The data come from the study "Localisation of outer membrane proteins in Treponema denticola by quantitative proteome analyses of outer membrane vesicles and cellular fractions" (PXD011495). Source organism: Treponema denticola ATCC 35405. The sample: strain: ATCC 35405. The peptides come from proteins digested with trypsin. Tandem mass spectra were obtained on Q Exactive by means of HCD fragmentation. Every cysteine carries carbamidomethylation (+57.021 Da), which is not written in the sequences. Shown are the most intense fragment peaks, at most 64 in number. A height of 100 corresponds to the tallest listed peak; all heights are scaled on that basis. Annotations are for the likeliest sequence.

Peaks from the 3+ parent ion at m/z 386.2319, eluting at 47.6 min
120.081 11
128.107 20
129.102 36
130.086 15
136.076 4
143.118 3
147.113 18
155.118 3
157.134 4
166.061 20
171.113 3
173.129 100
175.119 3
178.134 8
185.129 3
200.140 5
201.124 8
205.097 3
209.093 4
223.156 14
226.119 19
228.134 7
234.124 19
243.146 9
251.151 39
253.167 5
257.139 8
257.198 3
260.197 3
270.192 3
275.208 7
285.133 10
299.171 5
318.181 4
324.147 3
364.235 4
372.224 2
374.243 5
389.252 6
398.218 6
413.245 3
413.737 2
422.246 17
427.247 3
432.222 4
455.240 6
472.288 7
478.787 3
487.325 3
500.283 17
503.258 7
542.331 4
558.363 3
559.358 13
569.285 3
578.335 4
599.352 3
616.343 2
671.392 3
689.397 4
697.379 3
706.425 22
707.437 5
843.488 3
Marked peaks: y1 (147.113), y2 (275.208), y3 (389.252), y5 (559.358), y6 (706.425), y7 (843.488), y7 2+ (422.246), y8 2+ (478.787), b2 (201.124), y1-H2O (129.102), y1-NH3 (130.086), y2-H2O (257.198), y3-NH3 (372.224), y5-NH3 (542.331), y6-NH3 (689.397), y7-NH3 2+ (413.737), a2 (173.129), int FGL (318.181), int ILH (364.235), int LHF (398.218), int FGLN (432.222), int LHFG (455.240), imm. F (120.081)
Ranking:
1. SILHFGLNKK 0.99
Modified residues: none
Formula: C54H89N15O13
Calculated monoisotopic mass: 1155.6764 Da
Error: -2.2 ppm
Explained intensity: 50%
Backbone bonds with an ion: 7 of 9
Taxon: Treponema denticola
Precursor neutral mass: 1155.674 Da
Residues the ladder does not order: S1-I2, G6-L7